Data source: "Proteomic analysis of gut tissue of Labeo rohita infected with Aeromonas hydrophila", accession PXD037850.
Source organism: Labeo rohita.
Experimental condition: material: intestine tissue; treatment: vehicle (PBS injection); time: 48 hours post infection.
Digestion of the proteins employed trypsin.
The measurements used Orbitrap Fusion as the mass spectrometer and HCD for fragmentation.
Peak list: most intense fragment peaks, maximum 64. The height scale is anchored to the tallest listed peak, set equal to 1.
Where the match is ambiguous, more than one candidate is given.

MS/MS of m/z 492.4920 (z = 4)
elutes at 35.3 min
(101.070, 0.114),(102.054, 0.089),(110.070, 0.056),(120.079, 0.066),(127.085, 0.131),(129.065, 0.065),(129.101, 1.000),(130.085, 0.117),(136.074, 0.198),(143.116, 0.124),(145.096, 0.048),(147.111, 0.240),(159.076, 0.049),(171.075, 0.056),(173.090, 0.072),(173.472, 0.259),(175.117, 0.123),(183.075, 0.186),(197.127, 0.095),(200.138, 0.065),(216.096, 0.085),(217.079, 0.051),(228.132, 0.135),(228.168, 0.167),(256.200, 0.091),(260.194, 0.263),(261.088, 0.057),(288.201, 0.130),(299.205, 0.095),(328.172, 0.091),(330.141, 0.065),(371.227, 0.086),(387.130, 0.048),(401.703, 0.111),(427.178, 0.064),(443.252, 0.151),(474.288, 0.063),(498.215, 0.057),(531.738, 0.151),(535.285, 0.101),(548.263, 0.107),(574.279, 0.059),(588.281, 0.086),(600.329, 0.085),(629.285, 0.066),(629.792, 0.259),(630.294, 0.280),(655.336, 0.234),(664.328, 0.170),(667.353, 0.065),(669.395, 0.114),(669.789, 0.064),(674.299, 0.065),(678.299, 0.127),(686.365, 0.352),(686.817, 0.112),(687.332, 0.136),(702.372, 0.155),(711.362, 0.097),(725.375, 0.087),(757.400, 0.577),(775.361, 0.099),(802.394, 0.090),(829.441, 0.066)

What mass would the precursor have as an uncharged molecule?
1965.939 Da, calculated as (m/z − 1.00728) × 4.

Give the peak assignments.
101.070 Q immonium | 102.054 E immonium | 129.101 y1-H2O | 130.085 y1-NH3 | 145.096 a2 | 147.111 y1 | 173.090 b2 | 260.194 y2 | 371.227 y3-NH3 | 401.703 b7 2+ | 531.738 b9 2+ | 535.285 y4 | 574.279 y9-H2O 2+ | 588.281 b10 2+ | 600.329 y5-CH4SO | 664.328 y5 | 674.299 b6 | 775.361 y6-NH3 | 802.394 b7

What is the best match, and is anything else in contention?
ATKDEEKMEIQEM(ox)QLK, probability 99%
Probable co-eluting peptide: VKAPDVDIK [z=2] - 228.168 b2 | 299.205 b3 | 474.288 y4 | 686.365 y6 | 725.375 b7 | 757.400 y7